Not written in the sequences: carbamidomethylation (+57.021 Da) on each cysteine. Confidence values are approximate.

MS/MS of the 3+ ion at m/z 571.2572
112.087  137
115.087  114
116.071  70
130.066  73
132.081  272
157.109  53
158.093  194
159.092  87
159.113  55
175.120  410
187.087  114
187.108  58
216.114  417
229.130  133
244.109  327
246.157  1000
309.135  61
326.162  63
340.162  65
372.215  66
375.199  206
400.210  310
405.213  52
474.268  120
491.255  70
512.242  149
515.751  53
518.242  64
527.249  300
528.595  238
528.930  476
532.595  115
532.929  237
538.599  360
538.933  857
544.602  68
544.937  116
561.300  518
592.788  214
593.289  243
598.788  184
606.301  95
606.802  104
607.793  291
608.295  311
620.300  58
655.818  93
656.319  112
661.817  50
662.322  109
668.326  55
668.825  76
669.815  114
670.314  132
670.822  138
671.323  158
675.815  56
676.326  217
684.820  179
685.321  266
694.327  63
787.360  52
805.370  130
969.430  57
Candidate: GWRPSS[Phospho]REDSVEAR [likely] or GWRPS[Phospho]SREDSVEAR [long shot]
The peaks do not settle the modification site.
Protein's organism: Mus musculus | Measured neutral mass: 1710.750 Da
Peaks accounted for (best match):
m/z 112.087: immonium R-NH3
m/z 157.109: y1-H2O
m/z 158.093: y1-NH3
m/z 159.092: immonium W
m/z 159.113: int. SV-CO
m/z 175.120: y1
m/z 187.108: int. SV
m/z 216.114: a2
m/z 229.130: y2-NH3
m/z 244.109: b2
m/z 246.157: y2
m/z 372.215: a3
m/z 375.199: y3
m/z 400.210: b3
m/z 405.213: b7-H3PO4²⁺
m/z 474.268: y4
m/z 515.751: y9-H3PO4²⁺
m/z 527.249: b9-H3PO4²⁺
m/z 538.599: precursor-H3PO4³⁺
m/z 561.300: y5
m/z 607.793: y11-H3PO4²⁺
m/z 608.295: y11-H3PO4²⁺ iso1
m/z 620.300: b11-H3PO4²⁺
m/z 676.326: y6
m/z 684.820: b12-H3PO4²⁺
m/z 685.321: b12-H3PO4²⁺ iso1
m/z 787.360: y7-H2O
m/z 805.370: y7

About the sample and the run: This sample is of Mus musculus origin. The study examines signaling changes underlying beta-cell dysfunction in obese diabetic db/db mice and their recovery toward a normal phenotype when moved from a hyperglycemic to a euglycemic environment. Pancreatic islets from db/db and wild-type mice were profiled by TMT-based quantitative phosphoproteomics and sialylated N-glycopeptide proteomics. Sample details: strain: C57BL/6J; material: pancreatic islets.